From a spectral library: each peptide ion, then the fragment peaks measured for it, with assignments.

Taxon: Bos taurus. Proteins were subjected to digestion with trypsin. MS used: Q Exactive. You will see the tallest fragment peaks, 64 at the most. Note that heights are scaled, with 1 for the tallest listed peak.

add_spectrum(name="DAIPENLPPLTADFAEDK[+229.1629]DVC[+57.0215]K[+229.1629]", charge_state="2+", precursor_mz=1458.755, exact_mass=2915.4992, msms=[
    (158.13, 0.031),
    (159.08, 0.031, "a2"),
    (175.16, 0.036),
    (183.15, 0.036, "IP-CO internal"),
    (187.07, 0.064, "b2"),
    (195.11, 0.029, "PP internal"),
    (199.11, 0.132, "PE-CO internal"),
    (200.14, 0.041, "NL-CO internal"),
    (211.14, 0.039, "IP internal"),
    (227.10, 0.389, "PE internal"),
    (228.13, 0.033, "NL internal"),
    (230.17, 0.281, "cleaved tag"),
    (244.09, 0.028, "EN internal"),
    (244.13, 0.030),
    (300.16, 0.065, "b3"),
    (308.20, 0.078, "LPP internal"),
    (313.15, 0.090),
    (341.15, 0.976, "PEN internal"),
    (358.17, 0.077),
    (376.28, 0.115, "y1"),
    (391.24, 0.030),
    (409.25, 0.055),
    (426.23, 0.194),
    (436.22, 0.043),
    (437.20, 0.039),
    (454.23, 0.393, "IPEN internal"),
    (480.29, 0.027),
    (506.22, 0.035),
    (523.29, 0.034),
    (536.31, 0.119, "y2"),
    (551.29, 0.040),
    (554.33, 0.055),
    (567.32, 0.029),
    (569.26, 0.053),
    (595.31, 0.125, "PPLTAD internal"),
    (612.29, 0.032, "a6"),
    (623.27, 0.079, "b6-NH3"),
    (635.37, 0.237, "y3"),
    (640.29, 0.107, "b6"),
    (725.38, 0.034, "a7"),
    (736.35, 0.035, "b7-NH3"),
    (750.40, 0.069, "y4"),
    (753.38, 0.110, "b7"),
    (785.42, 0.115),
    (928.97, 0.029, "y12 2+"),
    (950.53, 0.030),
    (1034.04, 0.096, "y14 2+"),
    (1057.48, 0.070),
    (1073.57, 0.073, "y15-H2O 2+"),
    (1082.08, 0.099),
    (1082.57, 1.000, "y15 2+"),
    (1107.66, 0.238, "y5"),
    (1139.11, 0.056, "y16 2+"),
    (1196.14, 0.041, "y17 2+"),
    (1222.69, 0.075, "y6"),
    (1300.67, 0.041, "y19-NH3 2+"),
    (1309.19, 0.245, "y19 2+"),
    (1351.73, 0.046, "y7"),
    (1422.76, 0.056, "y8"),
    (1450.24, 0.033, "precursor-NH3 2+"),
    (1529.77, 0.066),
    (1569.83, 0.108, "y9"),
    (1684.86, 0.039, "y10"),
    (1755.90, 0.038, "y11")
])
Confidence: firm

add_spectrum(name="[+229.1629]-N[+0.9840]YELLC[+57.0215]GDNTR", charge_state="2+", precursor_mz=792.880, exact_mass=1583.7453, msms=[
    (101.07, 0.053),
    (102.06, 0.037, "imm(E)"),
    (110.07, 0.251),
    (112.09, 0.044, "imm(R-NH3)"),
    (116.07, 0.041),
    (120.08, 0.319),
    (133.04, 0.120, "imm(C(cam))"),
    (136.08, 0.205, "imm(Y)"),
    (158.09, 0.068, "y1-NH3"),
    (173.15, 0.042),
    (175.12, 0.236, "y1"),
    (175.16, 0.056),
    (176.16, 0.073),
    (188.16, 0.138),
    (210.03, 0.193),
    (212.04, 0.073),
    (229.17, 0.042),
    (230.17, 0.911, "cleaved tag"),
    (248.18, 0.514),
    (273.21, 0.255),
    (276.13, 0.042),
    (276.17, 0.050, "y2"),
    (293.11, 0.045),
    (333.09, 0.043, "C[+57.0215]GD internal"),
    (344.19, 0.053),
    (345.20, 1.000, "b1"),
    (373.18, 0.074, "y3-NH3"),
    (376.28, 0.347),
    (390.21, 0.349, "y3"),
    (393.23, 0.048),
    (406.20, 0.039, "YEL internal"),
    (456.80, 0.048),
    (473.33, 0.119),
    (491.30, 0.118),
    (508.26, 0.228, "b2"),
    (562.26, 0.035, "y5"),
    (565.28, 0.071),
    (609.31, 0.040, "a3"),
    (610.85, 0.053),
    (615.40, 0.068),
    (620.35, 0.122),
    (636.36, 0.080),
    (637.29, 0.123),
    (640.87, 0.035),
    (664.35, 0.210),
    (691.38, 0.143),
    (695.40, 0.037),
    (750.39, 0.149, "b4"),
    (783.42, 0.036),
    (784.37, 0.037, "precursor-NH3 2+"),
    (811.41, 0.100),
    (835.36, 0.044),
    (863.47, 0.090, "b5"),
    (939.48, 0.060),
    (948.46, 0.080, "y8"),
    (1068.51, 0.056),
    (1077.50, 0.039, "y9"),
    (1195.55, 0.081, "b8"),
    (1240.56, 0.431, "y10"),
    (1309.59, 0.048, "b9"),
    (1355.59, 0.050),
    (1410.62, 0.038),
    (1426.62, 0.049),
    (1427.62, 0.166)
])
Confidence: firm